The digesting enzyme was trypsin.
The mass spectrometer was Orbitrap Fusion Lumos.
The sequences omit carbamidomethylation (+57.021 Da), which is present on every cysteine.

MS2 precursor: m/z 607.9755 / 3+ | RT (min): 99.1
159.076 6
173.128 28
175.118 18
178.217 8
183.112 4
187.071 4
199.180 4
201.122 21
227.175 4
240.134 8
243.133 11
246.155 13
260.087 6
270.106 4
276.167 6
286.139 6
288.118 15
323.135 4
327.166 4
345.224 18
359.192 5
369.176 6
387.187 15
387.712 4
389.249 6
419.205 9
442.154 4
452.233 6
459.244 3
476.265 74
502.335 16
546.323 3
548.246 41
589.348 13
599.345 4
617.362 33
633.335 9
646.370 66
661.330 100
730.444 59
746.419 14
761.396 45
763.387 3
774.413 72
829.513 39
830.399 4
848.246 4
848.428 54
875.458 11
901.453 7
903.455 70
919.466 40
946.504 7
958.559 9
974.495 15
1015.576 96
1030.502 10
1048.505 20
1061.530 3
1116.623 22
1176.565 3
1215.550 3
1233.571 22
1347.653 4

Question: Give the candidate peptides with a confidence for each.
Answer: RFDEILEASDGIMVAR
Confidence: 99%

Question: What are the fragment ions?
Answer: 175.118 = y1; 246.155 = y2; 345.224 = y3; 476.265 = y4; 589.348 = y5; 646.370 = y6; 761.396 = y7; 848.428 = y8; 919.466 = y9; 1048.505 = y10; 419.205 = b3; 548.246 = b4; 661.330 = b5; 774.413 = b6; 387.712 = b6²⁺; 903.455 = b7; 452.233 = b7²⁺; 974.495 = b8; 1061.530 = b9; 1233.571 = b11; 901.453 = y9-H2O; 1030.502 = y10-H2O; 633.335 = a5; 746.419 = a6; 875.458 = a7; 946.504 = a8; 159.076 = int. AS; 199.180 = int. IL-CO; 227.175 = int. IL; 243.133 = int. EI; 260.087 = int. SDG; 270.106 = int. EAS-H2O; 286.139 = int. DGI; 288.118 = int. EAS
Probable co-eluting peptide: VTGEVLDILTR (2+, m/z 608.35): 201.122 = b2; 276.167 = y2; 387.187 = b4; 389.249 = y3; 502.335 = y4; 617.362 = y5; 730.444 = y6; 829.513 = y7; 958.559 = y8; 1015.576 = y9; 1116.623 = y10